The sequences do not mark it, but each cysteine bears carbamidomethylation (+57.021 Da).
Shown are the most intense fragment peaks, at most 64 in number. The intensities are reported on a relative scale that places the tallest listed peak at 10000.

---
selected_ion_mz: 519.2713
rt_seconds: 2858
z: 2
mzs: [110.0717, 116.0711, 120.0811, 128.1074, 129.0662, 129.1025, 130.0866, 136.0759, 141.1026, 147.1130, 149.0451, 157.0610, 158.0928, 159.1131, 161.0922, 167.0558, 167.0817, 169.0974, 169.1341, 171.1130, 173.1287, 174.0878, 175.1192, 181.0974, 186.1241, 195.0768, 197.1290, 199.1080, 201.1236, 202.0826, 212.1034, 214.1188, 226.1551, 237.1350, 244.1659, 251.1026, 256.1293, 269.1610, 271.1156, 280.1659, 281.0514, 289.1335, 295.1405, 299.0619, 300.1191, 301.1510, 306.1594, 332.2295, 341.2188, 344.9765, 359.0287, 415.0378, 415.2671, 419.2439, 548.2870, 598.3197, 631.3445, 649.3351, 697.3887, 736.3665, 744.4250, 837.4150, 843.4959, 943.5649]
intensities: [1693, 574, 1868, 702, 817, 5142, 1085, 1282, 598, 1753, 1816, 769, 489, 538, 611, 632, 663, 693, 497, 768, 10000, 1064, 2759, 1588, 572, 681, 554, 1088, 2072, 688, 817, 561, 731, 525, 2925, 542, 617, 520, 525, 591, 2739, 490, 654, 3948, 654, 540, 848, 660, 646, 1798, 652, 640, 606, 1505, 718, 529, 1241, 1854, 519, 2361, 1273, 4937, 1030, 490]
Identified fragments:
158.0928 y1-NH3
173.1287 a2
175.1192 y1
201.1236 b2
289.1335 y2-NH3
306.1594 y2
419.2439 y3
548.2870 y4
649.3351 y5
736.3665 y6
837.4150 y7
Shortlist:
1) SLTSTEIMR, probability 0.99
Theoretical neutral mass: 1036.5223 Da; Precursor mass error: +5.5 ppm; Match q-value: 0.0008; Protein match: Double zinc ribbon and ankyrin repeat-containing protein 1 (Dzank1, Q8C008); Taxon: Mus musculus; Observed mass: 1036.528 Da

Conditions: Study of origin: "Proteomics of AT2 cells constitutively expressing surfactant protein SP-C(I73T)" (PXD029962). The sample is from Mus musculus. Conditions of this sample: strain: C57BL/6J; material: isolated lung alveolar type 2 cells; genotype: Sftpc I73T knock-in (I73T/CreERT). Proteolysis was carried out with trypsin. Setup: Q Exactive HF, HCD.